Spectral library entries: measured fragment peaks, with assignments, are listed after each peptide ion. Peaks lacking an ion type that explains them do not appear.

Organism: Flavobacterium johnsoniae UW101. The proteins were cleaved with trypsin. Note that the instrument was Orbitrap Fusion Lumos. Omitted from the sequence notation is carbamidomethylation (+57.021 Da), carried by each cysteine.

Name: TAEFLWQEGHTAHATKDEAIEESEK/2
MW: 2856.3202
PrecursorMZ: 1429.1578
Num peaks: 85
159.090 13 imm(W)
173.091 30 b2
201.086 9 internal AE
258.144 9 y2-H2O
276.154 8 y2
277.117 13 internal EF
284.122 7 b3-H2O
302.133 87 b3
315.143 12 internal WQ
345.176 7 y3-H2O
348.153 12 internal AEF
363.185 49 y3
390.200 7 internal EFL
421.206 24 a4
431.190 21 b4-H2O
444.185 7 internal WQE
449.200 54 b4
461.237 8 internal AEFL
474.217 20 y4-H2O
492.227 57 y4
534.289 23 a5
544.273 33 b5-H2O
562.284 42 b5
603.258 21 y5-H2O
621.269 100 y5
720.365 8 a6
730.353 15 b6-H2O
734.352 44 y6
748.362 27 b6
805.389 40 y7
858.407 10 b7-H2O
859.399 10 b7-NH3
876.417 14 b7
898.416 9 y16++
916.418 19 y8-H2O
934.430 50 y8
987.451 7 b8-H2O
991.453 8 y18++
1005.462 13 b8
1018.446 7 b18-NH3++
1026.967 9 b18++
1031.449 8 y9-H2O
1046.972 16 y19-NH3++
1049.458 43 y9
1062.484 25 b9
1110.016 9 b20-H2O++
1119.023 10 b20++
1139.515 8 y20-H2O++
1148.519 21 y20++
1171.543 22 a10
1177.546 27 y10
1183.541 9 b21++
1199.539 26 b10
1205.061 9 y21++
1205.560 14 y21++ isotope
1248.072 10 b22++
1260.581 11 y11-H2O
1278.596 47 y11
1282.580 21 b11-H2O
1300.586 26 b11
1331.617 7 y12-H2O
1343.113 7 y23++
1343.620 17 a12
1349.632 41 y12
1353.614 14 b12-H2O
1356.103 11 b24++
1371.618 19 b12
1420.149 39 parent-H2O++
1468.677 8 y13-H2O
1480.689 11 a13
1486.690 39 y13
1490.682 13 b13-H2O
1508.680 25 b13
1557.728 29 y14
1562.692 7 b14-NH3
1579.717 20 b14
1658.773 30 y15
1795.824 11 y16
1796.831 15 y16 isotope
1808.855 7 b16
1834.844 7 y17-H2O
1852.845 26 y17
1923.886 10 b17
1963.877 9 y18-H2O
1981.896 14 y18
Probability correct: 0.99

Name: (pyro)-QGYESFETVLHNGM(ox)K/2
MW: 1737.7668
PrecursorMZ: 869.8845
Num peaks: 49
147.112 11 y1
277.117 14 y2-NH3
287.170 11 y3-CH4SO
294.146 8 y2
304.128 100 a3
309.129 6 internal HNG
332.122 86 b3
334.137 6 y3-NH3
346.137 12 internal ESF-H2O
350.216 6 internal VLH
351.168 21 y3
360.154 15 internal FET-H2O
362.133 36 internal YES-H2O
364.148 11 internal ESF
365.190 10 internal LHN
378.164 9 internal FET
380.143 25 internal YES
401.212 62 y4-CH4SO
422.211 6 internal LHNG
433.170 10 a4
451.265 10 internal TVLH
461.164 58 b4
465.210 37 y4
513.752 7 y9-H2O++
530.185 65 b5-H2O
538.271 72 y5-CH4SO
548.196 45 b5
585.243 13 y5-NH3
602.269 58 y5
639.809 7 y11++
651.354 68 y6-CH4SO
677.253 30 b6-H2O
715.352 45 y6
750.421 34 y7-CH4SO
806.294 5 b7-H2O
814.416 29 y7
824.304 8 b7
837.885 8 parent-CH4SO++
851.469 78 y8-CH4SO
907.340 13 b8-H2O
915.467 36 y8
980.510 63 y9-CH4SO
1006.413 7 b9-H2O
1026.499 14 y9-H2O
1044.507 31 y9
1127.576 35 y10-CH4SO
1191.574 13 y10
1214.607 31 y11-CH4SO
1278.610 11 y11
Probability correct: 0.99

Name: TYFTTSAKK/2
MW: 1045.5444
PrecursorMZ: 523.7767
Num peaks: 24
120.080 7 imm(F)
129.101 28 y1-H2O
130.085 4 y1-NH3
136.075 10 imm(Y)
147.112 10 y1
200.138 3 internal AK
237.122 100 a2
247.107 2 b2-H2O
249.122 3 internal FT
257.196 3 y2-H2O
265.117 21 b2
275.207 9 y2
346.243 2 y3
391.721 3 y7++
412.185 2 b3
433.275 3 y4
473.254 1 y8++
495.218 2 b4-H2O
534.322 8 y5
617.359 2 y6-H2O
635.369 26 y6
764.426 6 y7-H2O
782.436 67 y7
945.497 4 y8
Probability correct: 0.99

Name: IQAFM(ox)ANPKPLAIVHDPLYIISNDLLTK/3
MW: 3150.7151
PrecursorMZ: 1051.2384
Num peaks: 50
225.122 16 b2-NH3
230.149 12 y2-H2O
242.149 84 b2
248.159 52 y2
282.180 27 internal PLA
313.186 67 b3
317.108 27 internal SND
326.169 10 internal DPL
333.121 13 internal M(ox)AN
347.169 10 internal QAF
352.160 23 internal VHD
361.243 28 y3
366.147 28 internal AFM(ox)
374.206 46 internal PLY
395.263 24 internal PLAI
430.191 29 internal ISND
432.259 15 a4
437.184 8 internal AFM(ox)A
460.254 10 b4
465.243 8 internal IVHD
474.327 27 y4
487.289 27 internal PLYI
489.233 16 internal DPLY
494.332 14 internal PLAIV
507.327 17 internal PKPLA
589.349 8 y5
600.372 20 internal PLYII
607.288 9 b5
620.410 30 internal PKPLAI
631.389 9 internal PLAIVH
678.325 10 b6
703.393 13 y6
728.373 13 b7-CH4SO
790.427 49 y7
792.365 14 b7
881.965 17 b16++
903.511 40 y8
1016.594 31 y9
1179.652 28 y10
1234.688 11 b12-CH4SO
1298.679 11 b12
1347.768 9 b13-CH4SO
1371.777 12 y12-H2O
1372.775 12 y12-NH3
1389.790 100 y12
1411.769 12 b13
1446.837 11 b14-CH4SO
1504.814 21 y13
1510.834 12 b14
1641.870 15 y14
Probability correct: 0.99

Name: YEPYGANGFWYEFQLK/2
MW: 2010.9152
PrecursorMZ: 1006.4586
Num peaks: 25
159.091 13 imm(W)
221.092 10 internal YG
233.127 100 internal PY-CO
260.195 29 y2
261.122 33 internal PY
265.117 48 a2
276.133 17 internal FQ
293.112 33 b2
318.143 50 internal PYG
370.244 12 y3-H2O
371.228 19 y3-NH3
387.165 10 internal EFQ-H2O
388.254 16 y3
389.181 24 internal PYGA
405.176 11 internal EFQ
479.190 14 internal WYE
535.321 41 y4
664.363 30 y5
827.424 38 y6
1013.502 32 y7
1160.576 17 y8
1185.488 10 b10
1217.596 16 y9
1331.635 20 y10
1459.691 32 y12
Probability correct: 0.99